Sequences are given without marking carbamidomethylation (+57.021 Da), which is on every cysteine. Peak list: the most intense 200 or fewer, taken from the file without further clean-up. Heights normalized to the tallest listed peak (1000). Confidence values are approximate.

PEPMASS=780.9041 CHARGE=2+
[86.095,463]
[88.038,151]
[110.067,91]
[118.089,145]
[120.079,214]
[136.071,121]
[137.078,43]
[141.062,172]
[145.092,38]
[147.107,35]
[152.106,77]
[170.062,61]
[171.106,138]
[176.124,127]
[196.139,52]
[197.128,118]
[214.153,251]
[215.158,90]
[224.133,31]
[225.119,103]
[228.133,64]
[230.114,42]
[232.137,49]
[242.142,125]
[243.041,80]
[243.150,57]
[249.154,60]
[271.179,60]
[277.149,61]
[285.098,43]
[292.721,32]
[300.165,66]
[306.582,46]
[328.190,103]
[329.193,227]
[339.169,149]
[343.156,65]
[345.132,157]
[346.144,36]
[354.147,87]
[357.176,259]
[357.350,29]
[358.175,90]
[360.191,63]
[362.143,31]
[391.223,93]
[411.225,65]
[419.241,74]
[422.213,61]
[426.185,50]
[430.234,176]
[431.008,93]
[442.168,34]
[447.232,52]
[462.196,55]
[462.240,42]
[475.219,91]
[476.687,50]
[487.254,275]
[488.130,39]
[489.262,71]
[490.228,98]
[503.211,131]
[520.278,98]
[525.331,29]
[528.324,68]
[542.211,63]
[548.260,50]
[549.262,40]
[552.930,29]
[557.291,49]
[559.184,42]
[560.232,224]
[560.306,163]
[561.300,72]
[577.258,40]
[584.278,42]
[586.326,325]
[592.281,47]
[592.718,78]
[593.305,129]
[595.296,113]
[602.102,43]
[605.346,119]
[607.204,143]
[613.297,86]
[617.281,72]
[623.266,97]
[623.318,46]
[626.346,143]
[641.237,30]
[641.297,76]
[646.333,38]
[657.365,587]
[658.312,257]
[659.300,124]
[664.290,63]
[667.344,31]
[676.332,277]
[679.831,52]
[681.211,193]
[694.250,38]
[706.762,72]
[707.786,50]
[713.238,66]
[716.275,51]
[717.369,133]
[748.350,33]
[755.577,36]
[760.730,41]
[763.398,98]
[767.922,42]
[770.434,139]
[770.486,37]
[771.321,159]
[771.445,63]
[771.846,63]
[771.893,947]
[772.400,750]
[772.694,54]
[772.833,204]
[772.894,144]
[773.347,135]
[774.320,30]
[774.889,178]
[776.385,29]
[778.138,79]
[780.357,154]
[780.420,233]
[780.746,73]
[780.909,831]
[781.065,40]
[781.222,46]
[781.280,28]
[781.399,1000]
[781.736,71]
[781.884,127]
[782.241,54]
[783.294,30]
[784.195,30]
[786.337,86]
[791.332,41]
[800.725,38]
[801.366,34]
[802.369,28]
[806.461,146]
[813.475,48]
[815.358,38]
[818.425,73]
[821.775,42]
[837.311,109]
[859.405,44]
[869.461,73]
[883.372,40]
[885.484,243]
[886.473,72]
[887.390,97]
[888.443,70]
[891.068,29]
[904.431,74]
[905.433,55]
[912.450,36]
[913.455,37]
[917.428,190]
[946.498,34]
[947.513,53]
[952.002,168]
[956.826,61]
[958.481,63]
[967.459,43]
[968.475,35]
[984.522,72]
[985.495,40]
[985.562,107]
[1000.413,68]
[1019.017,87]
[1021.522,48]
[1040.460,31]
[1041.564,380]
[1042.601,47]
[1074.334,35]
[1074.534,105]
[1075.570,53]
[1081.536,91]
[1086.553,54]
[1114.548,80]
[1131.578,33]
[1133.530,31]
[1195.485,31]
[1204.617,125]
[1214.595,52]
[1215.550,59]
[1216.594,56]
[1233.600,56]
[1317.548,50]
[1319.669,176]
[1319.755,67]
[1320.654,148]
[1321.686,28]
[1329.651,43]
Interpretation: QLDYGVDIAVGTPGR
Probability correct: 0.99
Molecular formula: C68H109N19O23
Monoisotopic mass: 1559.7944 Da
Intensity explained: 36%
Backbone bonds with an ion: 12 of 14
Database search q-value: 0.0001
From protein: DEAD-box ATP-dependent RNA helicase 53 (L484_017721, W9T057)
Measured neutral mass: 1559.794 Da
Residues whose order the peaks leave open: Q1-L2, G14-R15
Ions assigned: 86.095 -> Imm-L/I, 88.038 -> Imm-D, 214.153 -> a2, 215.158 -> a2 13C, 225.119 -> b2-NH3, 228.133 -> int. AVG, 232.137 -> y2, 329.193 -> y3, 339.169 -> b3-H2O, 357.176 -> b3, 430.234 -> y4, 487.254 -> y5, 503.211 -> b4-NH3, 549.262 -> a5, 560.232 -> b5-NH3, 577.258 -> b5, 586.326 -> y6, 657.365 -> y7, 658.312 -> b6-H2O, 659.300 -> b6-NH3, 676.332 -> b6, 770.434 -> y8, 771.893 -> p-H2O(2+), 772.400 -> p-H2O(2+) 13C, 773.347 -> b7-H2O, 774.320 -> b7-NH3, 885.484 -> y9, 904.431 -> b8, 905.433 -> b8 13C, 1041.564 -> y11, 1074.534 -> b10, 1114.548 -> b11-NH3, 1131.578 -> b11, 1204.617 -> y12, 1214.595 -> b12-H2O, 1319.669 -> y13, 1329.651 -> b13

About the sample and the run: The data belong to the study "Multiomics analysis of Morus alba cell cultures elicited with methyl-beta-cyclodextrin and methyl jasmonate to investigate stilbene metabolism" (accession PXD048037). The sample material stems from Morus alba. Sample details: material: suspension culture cells; extract: total protein, phenol extraction, tryptic digest. Cleaved with trypsin. Spectra were recorded on 6550 iFunnel Q-TOF LC/MS using CID fragmentation.